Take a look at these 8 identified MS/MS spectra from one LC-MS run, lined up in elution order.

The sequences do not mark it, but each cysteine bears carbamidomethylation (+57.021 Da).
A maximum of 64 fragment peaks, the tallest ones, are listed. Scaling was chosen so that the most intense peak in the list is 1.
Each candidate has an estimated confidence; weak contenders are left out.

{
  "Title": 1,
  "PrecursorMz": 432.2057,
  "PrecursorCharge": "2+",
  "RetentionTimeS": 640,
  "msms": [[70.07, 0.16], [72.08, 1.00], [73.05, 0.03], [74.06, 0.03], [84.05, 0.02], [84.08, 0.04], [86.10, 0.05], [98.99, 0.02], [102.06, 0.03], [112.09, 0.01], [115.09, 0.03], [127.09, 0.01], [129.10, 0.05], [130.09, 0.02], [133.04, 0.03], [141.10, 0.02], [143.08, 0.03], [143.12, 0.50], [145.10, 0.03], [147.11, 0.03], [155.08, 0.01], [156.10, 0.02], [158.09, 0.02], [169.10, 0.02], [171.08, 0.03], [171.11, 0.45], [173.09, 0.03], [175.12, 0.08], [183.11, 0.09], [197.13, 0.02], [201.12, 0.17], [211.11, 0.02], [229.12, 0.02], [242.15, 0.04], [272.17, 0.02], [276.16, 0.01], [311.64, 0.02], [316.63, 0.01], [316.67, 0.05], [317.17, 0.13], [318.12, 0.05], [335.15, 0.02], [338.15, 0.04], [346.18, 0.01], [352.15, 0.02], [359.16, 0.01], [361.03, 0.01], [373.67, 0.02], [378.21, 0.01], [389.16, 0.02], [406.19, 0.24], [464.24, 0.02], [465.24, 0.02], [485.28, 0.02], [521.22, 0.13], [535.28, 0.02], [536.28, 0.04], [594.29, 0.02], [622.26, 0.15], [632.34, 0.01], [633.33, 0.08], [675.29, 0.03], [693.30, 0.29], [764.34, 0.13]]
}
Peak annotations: 175.12 y1+ +R, 335.15 y2+ +C, 406.19 y3+ +A, 521.22 y4+ +D, 622.26 y5+ +T, 311.64 y5++, 693.30 y6+ +A, 764.34 y7+ +A, 171.11 b2+ +VA, 242.15 b3+ +A, 158.09 y1-NH3+, 318.12 y2-NH3+, 389.16 y3-NH3+, 675.29 y6-H2O+, 338.15 y6-H2O++, 373.67 y7-H2O++, 143.12 a2+, 115.09 AA-CO internal, 143.08 AA internal, 145.10 AT-CO internal, 155.08 AT-H2O internal, 173.09 AT internal, 359.16 AATD internal, 72.08 Imm-V, 74.06 Imm-T, 112.09 Imm-R-NH3, 133.04 Imm-C(cam)
ID: VAATDACR
Confidence in the match: confident, 99%
Modifications: only the fixed ones
Formula: C33H58N12O13S
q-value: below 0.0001

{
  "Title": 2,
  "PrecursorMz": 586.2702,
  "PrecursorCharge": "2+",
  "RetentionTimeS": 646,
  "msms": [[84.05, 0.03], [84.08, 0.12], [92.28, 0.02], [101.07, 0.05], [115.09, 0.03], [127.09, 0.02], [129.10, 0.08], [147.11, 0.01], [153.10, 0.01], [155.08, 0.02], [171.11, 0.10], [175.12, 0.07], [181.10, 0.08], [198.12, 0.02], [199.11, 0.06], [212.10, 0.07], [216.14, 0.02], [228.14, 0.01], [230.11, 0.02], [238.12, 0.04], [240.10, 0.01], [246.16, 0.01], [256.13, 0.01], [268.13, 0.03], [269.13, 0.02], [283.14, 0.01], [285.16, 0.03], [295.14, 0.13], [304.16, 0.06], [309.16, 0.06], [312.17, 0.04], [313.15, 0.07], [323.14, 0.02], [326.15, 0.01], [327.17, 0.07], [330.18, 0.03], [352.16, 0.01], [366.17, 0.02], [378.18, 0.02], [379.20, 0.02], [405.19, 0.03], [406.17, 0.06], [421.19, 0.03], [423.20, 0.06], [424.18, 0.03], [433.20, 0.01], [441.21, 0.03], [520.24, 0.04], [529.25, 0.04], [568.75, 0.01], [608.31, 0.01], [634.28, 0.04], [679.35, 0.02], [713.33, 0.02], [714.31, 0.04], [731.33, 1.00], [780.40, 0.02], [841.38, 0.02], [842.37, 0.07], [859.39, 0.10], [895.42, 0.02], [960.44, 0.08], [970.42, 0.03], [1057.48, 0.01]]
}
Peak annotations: 175.12 y1+ +R, 304.16 y2+ +E, 433.20 y3+ +E, 520.24 y4+ +S, 634.28 y5+ +N, 731.33 y6+ +P, 366.17 y6++, 859.39 y7+ +Q, 960.44 y8+ +T, 529.25 y9++ +P, 212.10 b3+ +GGP, 313.15 b4+ +T, 441.21 b5+ +Q, 713.33 y6-H2O+, 714.31 y6-NH3+, 841.38 y7-H2O+, 842.37 y7-NH3+, 421.19 y7-H2O++, 295.14 b4-H2O+, 423.20 b5-H2O+, 424.18 b5-NH3+, 285.16 a4+, 127.09 GP-CO internal, 155.08 GP internal, 171.11 PT-CO internal, 181.10 PT-H2O internal, 199.11 PT internal, 230.11 TQ internal, 238.12 GPT-H2O internal, 256.13 GPT internal, 309.16 PTQ-H2O internal, 327.17 PTQ internal, 84.05 Imm-E-H2O, 101.07 Imm-Q
ID: GGPTQPNSEER
Confidence in the match: confident, 99%
Modifications: none
Formula: C46H74N16O20
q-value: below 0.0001
Protein match: J domain-containing protein (FUG_LOCUS89396, A0A2H3HA84)
Protein positions: 315-325

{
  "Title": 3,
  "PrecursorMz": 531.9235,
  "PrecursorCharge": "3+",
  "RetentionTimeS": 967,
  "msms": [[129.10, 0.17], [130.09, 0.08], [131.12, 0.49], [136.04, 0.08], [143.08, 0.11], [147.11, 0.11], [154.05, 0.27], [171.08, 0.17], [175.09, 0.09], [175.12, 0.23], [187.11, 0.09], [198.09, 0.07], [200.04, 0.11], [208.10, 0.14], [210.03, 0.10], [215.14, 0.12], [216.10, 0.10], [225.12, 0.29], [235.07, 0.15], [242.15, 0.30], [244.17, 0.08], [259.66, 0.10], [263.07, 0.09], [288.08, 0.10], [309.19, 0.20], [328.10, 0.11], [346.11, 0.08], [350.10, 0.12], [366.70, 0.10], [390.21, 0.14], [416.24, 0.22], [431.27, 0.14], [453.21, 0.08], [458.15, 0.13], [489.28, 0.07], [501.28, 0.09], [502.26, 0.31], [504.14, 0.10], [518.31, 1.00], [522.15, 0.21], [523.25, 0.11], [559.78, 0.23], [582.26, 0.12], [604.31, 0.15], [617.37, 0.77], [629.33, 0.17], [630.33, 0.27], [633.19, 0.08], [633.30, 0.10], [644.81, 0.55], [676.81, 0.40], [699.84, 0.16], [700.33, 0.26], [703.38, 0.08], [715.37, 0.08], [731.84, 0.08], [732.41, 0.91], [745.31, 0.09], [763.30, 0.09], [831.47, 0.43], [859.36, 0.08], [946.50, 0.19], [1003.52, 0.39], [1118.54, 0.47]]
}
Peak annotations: 147.11 y1+ +K, 431.27 y3+ +QR, 518.31 y4+ +S, 259.66 y4++, 617.37 y5+ +V, 309.19 y5++, 732.41 y6+ +D, 366.70 y6++, 831.47 y7+ +V, 416.24 y7++, 946.50 y8+ +D, 1003.52 y9+ +G, 502.26 y9++, 1118.54 y10+ +D, 559.78 y10++, 633.30 y11++ +M[+15.9949], 676.81 y12++ +S, 242.15 b2+ +IQ, 763.30 b7+, 129.10 y1-H2O+, 130.09 y1-NH3+, 501.28 y4-NH3+, 715.37 y6-NH3+, 644.81 y12-CH4SO++, 731.84 y13-H2O++, 225.12 b2-NH3+, 187.11 VS internal, 198.09 QS-H2O internal, 216.10 QS internal, 235.07 SM[+15.9949] internal, 263.07 M[+15.9949]D internal, 288.08 DGD internal, 350.10 SM[+15.9949]D internal
ID: IQSM[+15.9949]DGDVDVSQRK
Confidence in the match: confident, 99%
Modifications: oxidation on M4
Formula: C63H108N20O26S
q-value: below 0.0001

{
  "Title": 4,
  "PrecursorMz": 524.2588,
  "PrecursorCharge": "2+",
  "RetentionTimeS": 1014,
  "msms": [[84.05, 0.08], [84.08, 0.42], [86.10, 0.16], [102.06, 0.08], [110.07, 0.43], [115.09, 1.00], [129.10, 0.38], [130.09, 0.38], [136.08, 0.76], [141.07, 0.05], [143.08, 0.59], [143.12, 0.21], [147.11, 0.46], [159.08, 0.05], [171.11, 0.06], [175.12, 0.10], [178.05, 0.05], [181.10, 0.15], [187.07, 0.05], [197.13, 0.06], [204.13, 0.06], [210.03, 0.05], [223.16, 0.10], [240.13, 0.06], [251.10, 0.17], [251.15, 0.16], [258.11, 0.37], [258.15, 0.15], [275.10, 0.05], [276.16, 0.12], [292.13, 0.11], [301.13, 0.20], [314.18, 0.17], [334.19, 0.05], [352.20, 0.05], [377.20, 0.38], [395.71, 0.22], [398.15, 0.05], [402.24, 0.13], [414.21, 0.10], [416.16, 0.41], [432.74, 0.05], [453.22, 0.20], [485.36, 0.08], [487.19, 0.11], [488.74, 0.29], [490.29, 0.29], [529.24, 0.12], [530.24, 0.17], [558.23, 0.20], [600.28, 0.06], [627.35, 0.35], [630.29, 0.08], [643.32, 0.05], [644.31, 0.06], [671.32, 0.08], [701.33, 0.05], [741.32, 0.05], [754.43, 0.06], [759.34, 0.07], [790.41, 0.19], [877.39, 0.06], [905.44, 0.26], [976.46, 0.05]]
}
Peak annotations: 147.11 y1+ +K, 276.16 y2+ +E, 377.20 y3+ +T, 490.29 y4+ +I, 627.35 y5+ +H, 314.18 y5++, 790.41 y6+ +Y, 395.71 y6++, 905.44 y7+ +D, 453.22 y7++, 488.74 y8++ +A, 143.08 b2+ +AA, 258.11 b3+ +D, 558.23 b5+ +YH, 671.32 b6+ +I, 129.10 y1-H2O+, 130.09 y1-NH3+, 258.15 y2-H2O+, 115.09 a2+, 530.24 a5+, 643.32 a6+, 159.08 AD-CO internal, 187.07 AD internal, 223.16 HI-CO internal, 251.15 HI internal, 301.13 YH internal, 334.19 HIT-H2O internal, 352.20 HIT internal, 414.21 YHI internal, 416.16 DYH internal, 487.19 ADYH internal, 529.24 DYHI internal, 84.05 Imm-E-H2O, 84.08 Imm-K-NH3, 86.10 Imm-L/I, 102.06 Imm-E, 110.07 Imm-H, 136.08 Imm-Y
ID: AADYHITEK
Confidence in the match: confident, 99%
Modifications: none
Formula: C46H70N12O16
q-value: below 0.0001

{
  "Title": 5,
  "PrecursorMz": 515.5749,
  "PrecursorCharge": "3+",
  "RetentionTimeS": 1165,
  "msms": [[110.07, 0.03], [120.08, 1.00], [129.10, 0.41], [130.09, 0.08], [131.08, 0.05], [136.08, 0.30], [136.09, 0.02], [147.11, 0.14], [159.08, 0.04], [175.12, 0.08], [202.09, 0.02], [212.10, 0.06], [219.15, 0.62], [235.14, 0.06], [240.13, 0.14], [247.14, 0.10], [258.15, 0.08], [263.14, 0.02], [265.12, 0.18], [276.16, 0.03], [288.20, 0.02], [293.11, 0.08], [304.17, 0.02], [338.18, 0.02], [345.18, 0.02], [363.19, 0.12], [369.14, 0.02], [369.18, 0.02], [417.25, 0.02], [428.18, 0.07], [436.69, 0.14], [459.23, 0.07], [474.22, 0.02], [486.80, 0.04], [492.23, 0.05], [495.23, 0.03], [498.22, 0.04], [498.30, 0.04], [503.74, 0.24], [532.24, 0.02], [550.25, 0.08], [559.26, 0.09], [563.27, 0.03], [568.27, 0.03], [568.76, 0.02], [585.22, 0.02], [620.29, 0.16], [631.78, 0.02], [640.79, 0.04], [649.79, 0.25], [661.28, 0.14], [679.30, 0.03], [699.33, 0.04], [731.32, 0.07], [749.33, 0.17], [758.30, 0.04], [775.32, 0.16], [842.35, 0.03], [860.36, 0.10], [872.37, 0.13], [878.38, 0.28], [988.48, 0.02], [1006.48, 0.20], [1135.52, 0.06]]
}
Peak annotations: 147.11 y1+ +K, 276.16 y2+ +E, 363.19 y3+ +S, 492.23 y4+ +E, 563.27 y5+ +A, 620.29 y6+ +G, 749.33 y7+ +E, 878.38 y8+ +E, 1006.48 y9+ +K, 503.74 y9++, 1135.52 y10+ +E, 649.79 y11++ +Y, 699.33 y12++ +V, 247.14 b2+ +FV, 129.10 y1-H2O+, 130.09 y1-NH3+, 258.15 y2-H2O+, 345.18 y3-H2O+, 474.22 y4-H2O+, 731.32 y7-H2O+, 860.36 y8-H2O+, 495.23 y9-NH3++, 559.26 y10-H2O++, 640.79 y11-H2O++, 219.15 a2+, 235.14 VY-CO internal, 263.14 VY internal, 265.12 YE-CO internal, 293.11 YE internal, 550.25 YEKE internal, 120.08 Imm-F, 136.08 Imm-Y
ID: FVYEKEEGAESEK
Confidence in the match: confident, 99%
Modifications: none
Formula: C68H101N15O26
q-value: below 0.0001
Protein match: pyridoxal 5'-phosphate synthase (FUG_LOCUS187842, A0A4U9F508)
Protein positions: 242-254

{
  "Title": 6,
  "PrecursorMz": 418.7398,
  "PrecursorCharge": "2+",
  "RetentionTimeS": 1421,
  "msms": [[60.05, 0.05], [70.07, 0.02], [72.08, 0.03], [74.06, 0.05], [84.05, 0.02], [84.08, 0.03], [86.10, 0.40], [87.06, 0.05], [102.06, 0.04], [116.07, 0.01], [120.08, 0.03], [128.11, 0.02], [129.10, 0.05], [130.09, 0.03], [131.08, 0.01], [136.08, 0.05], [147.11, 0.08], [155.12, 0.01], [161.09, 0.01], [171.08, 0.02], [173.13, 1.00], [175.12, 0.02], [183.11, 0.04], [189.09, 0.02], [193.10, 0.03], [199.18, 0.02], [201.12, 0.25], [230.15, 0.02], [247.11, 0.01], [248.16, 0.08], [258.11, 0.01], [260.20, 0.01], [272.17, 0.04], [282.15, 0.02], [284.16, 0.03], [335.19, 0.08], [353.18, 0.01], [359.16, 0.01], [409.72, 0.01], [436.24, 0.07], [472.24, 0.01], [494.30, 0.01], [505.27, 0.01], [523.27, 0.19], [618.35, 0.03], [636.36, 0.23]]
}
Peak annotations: 147.11 y1+ +K, 248.16 y2+ +T, 335.19 y3+ +S, 436.24 y4+ +T, 523.27 y5+ +S, 636.36 y6+ +L, 201.12 b2+ +SL, 129.10 y1-H2O+, 130.09 y1-NH3+, 230.15 y2-H2O+, 505.27 y5-H2O+, 183.11 b2-H2O+, 60.05 a1+, 173.13 a2+, 161.09 ST-CO internal, 171.08 ST-H2O internal, 189.09 ST internal, 74.06 Imm-T, 84.08 Imm-K-NH3, 86.10 Imm-L/I
ID: SLLSTSTK
Confidence in the match: confident, 99%
Modifications: none
Formula: C35H65N9O14
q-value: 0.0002
Protein match: 3-hydroxybutyryl-CoA dehydrogenase (FUG_LOCUS104036, A0A2H3FLK2)
Protein positions: 99-106

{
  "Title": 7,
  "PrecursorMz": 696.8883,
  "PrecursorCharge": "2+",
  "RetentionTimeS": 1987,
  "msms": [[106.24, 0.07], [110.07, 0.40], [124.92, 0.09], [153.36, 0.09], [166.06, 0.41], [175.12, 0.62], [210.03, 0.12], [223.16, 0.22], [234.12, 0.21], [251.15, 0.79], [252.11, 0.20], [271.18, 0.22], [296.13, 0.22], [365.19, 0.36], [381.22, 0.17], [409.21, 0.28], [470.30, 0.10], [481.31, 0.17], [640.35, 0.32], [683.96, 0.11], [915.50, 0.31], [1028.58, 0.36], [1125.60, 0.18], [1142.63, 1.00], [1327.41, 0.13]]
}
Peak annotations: 175.12 y1+ +R, 915.50 y8+, 1028.58 y9+ +L, 1142.63 y10+ +N, 640.35 y11++ +H, 251.15 b2+ +IH, 365.19 b3+ +N, 1125.60 y10-NH3+, 223.16 a2+, 252.11 HN internal, 110.07 Imm-H
ID: IHNLSNALQINR
Confidence in the match: probable, 90%
Modifications: none
Formula: C59H101N21O18
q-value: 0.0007
Protein match: Ribosomal protein S15 (FUG_LOCUS562327, A0A2H3HJT3)
Protein positions: 236-247

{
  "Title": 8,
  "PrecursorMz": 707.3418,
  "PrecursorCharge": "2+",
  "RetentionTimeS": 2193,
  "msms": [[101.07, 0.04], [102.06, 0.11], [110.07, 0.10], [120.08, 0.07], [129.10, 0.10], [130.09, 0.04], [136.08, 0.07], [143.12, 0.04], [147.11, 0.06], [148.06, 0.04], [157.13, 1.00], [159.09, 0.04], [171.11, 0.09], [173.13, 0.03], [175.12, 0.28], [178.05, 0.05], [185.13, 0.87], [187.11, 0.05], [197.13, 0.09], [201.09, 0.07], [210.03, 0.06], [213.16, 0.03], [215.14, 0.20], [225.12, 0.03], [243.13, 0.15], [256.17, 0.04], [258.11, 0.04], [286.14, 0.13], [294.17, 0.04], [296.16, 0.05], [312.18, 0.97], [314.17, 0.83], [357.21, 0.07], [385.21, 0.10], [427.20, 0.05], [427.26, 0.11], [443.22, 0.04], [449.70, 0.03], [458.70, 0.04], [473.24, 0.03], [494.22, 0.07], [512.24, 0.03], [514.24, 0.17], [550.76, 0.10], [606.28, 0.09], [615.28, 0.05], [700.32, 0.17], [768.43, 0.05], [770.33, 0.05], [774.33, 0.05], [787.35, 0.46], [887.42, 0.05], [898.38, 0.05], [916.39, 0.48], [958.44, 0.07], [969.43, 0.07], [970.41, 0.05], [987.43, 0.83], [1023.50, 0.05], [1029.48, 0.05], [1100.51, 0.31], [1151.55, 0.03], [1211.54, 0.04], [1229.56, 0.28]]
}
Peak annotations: 175.12 y1+ +R, 312.18 y2+ +H, 427.20 y3+ +D, 514.24 y4+ +S, 700.32 y5+ +W, 787.35 y6+ +S, 916.39 y7+ +E, 458.70 y7++, 987.43 y8+ +A, 494.22 y8++, 1100.51 y9+ +I, 550.76 y9++, 1229.56 y10+ +E, 615.28 y10++, 185.13 b2+ +AI, 314.17 b3+ +E, 427.26 b4+ +I, 294.17 y2-H2O+, 770.33 y6-NH3+, 898.38 y7-H2O+, 449.70 y7-H2O++, 969.43 y8-H2O+, 1211.54 y10-H2O+, 606.28 y10-H2O++, 296.16 b3-H2O+, 157.13 a2+, 201.09 AE internal, 215.14 IE-CO internal, 225.12 IE-H2O internal, 243.13 IE internal, 443.22 EIAE internal, 102.06 Imm-E, 110.07 Imm-H, 159.09 Imm-W
ID: AIEIAESWSDHR
Confidence in the match: confident, 99%
Modifications: none
Formula: C61H92N18O21
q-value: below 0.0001

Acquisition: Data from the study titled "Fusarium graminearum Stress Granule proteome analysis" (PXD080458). Species sampled: Fusarium graminearum. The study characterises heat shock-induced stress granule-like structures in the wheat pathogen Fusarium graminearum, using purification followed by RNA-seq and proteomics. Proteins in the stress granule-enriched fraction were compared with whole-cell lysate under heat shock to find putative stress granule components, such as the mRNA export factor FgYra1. Recorded for this sample: extract: stress granule-enriched fraction. Proteins were proteolysed with trypsin. Mass spectrometer used: Q Exactive.